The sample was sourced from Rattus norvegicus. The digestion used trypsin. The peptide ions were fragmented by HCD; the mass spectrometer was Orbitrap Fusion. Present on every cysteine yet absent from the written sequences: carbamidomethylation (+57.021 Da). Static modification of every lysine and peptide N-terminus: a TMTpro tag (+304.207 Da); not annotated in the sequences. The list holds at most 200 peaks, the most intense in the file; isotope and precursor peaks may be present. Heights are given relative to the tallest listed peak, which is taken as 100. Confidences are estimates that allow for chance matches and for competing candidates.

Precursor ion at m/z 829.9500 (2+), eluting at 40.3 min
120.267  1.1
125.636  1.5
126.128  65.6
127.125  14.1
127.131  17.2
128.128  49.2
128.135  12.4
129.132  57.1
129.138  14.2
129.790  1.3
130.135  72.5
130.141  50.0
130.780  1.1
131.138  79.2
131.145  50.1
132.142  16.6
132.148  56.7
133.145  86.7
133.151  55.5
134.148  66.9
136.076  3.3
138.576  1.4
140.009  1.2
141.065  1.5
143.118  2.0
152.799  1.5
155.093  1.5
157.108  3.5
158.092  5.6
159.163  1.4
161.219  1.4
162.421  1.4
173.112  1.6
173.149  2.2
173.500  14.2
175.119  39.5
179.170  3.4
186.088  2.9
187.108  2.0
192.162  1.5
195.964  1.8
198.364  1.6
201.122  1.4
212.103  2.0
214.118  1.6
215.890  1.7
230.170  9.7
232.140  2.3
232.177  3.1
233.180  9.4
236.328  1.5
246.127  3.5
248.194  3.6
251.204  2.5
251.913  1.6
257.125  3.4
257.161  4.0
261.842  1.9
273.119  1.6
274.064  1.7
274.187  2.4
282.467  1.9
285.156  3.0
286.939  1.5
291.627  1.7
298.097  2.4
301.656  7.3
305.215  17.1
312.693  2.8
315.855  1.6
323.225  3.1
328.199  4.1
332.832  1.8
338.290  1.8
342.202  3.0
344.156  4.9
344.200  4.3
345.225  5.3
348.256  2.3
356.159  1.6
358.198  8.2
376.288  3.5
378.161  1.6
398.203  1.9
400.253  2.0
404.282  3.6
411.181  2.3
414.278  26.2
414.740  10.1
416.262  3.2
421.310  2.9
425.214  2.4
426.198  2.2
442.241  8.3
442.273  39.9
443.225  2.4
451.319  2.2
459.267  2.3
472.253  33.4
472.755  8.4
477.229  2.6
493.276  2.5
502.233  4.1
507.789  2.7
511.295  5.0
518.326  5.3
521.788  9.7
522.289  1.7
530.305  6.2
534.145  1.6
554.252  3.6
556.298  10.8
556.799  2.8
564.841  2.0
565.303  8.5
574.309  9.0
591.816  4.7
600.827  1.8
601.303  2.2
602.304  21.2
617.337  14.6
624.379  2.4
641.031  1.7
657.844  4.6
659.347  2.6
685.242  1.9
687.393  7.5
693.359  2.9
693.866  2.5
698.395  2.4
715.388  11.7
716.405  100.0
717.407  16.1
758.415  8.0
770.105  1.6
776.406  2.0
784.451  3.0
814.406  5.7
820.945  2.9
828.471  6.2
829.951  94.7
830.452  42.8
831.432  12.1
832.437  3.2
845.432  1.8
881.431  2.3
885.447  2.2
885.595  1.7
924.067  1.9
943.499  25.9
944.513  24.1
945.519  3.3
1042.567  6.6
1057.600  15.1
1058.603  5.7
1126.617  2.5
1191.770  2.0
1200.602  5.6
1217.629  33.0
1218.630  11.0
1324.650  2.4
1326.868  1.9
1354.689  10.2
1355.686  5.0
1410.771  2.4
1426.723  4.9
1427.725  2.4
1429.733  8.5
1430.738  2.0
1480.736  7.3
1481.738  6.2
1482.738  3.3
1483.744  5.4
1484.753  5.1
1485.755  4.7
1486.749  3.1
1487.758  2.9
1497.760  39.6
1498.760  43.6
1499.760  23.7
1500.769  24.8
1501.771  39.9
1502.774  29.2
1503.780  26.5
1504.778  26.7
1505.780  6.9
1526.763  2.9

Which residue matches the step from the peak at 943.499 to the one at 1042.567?
The gap comes to 99.068. The residue that fits is valine (V), residue mass 99.068.

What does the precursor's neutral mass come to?
Using (m/z − 1.00728) × 2, the mass is 1657.885 Da.

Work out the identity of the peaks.
y1 +R (175.119), y2 +V (274.187), y3 +A (345.225), y4 +N (459.267), y5 +A (530.305), y6 +S (617.337), y7 +V (716.405), y10 +ILD (1057.600), y11 +C (1217.629), b1 +H (442.273), b2 +C (602.304), b3 +I (715.388), b5 +LD (943.499), b6 +V (1042.567), b6 2+ (521.788), b7 2+ +S (565.303), b8 2+ +A (600.827), b9 2+ +N (657.844), b10 2+ +A (693.359), y1-H2O (157.108), y1-NH3 (158.092), y2-NH3 (257.161), y3-NH3 (328.199), y4-NH3 (442.241), y7-H2O (698.395), y8-NH3 (814.406), y11-NH3 (1200.602), b7-H2O 2+ (556.298), b8-H2O 2+ (591.816), a1 (414.278), a2 (574.309), a3 (687.393), p-H2O 2+ (820.945), p 2+ (829.951), int(AN) (186.088), int(VS) (187.108), int(ANA) (257.125), int(SAN) (273.119), int(NAV) (285.156), int(ILD) (342.202), int(SANA) (344.156), int(CILD) (502.233), tag ion (305.215), tag reporter (126.128), tag reporter (127.125), tag reporter (127.131), tag reporter (128.128), tag reporter (128.135), tag reporter (129.132), tag reporter (129.138), tag reporter (130.135), tag reporter (130.141), tag reporter (131.138), tag reporter (131.145), tag reporter (132.142), tag reporter (132.148), tag reporter (133.145), tag reporter (133.151), tag reporter (134.148), b6 2+ M+1 (522.289), b7-H2O 2+ M+1 (556.799), b10 2+ M+1 (693.866), y7 M+1 (717.407), p 2+ M+1 (830.452), y10 M+1 (1058.603), y11 M+1 (1218.630)

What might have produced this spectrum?
HCILDVSANAVR
Confidence: high

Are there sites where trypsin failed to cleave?
None were missed.

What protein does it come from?
Disks large homolog 4 (Dlg4, P31016), residues 625 to 636; the same sequence is also encoded elsewhere (other genes: 2).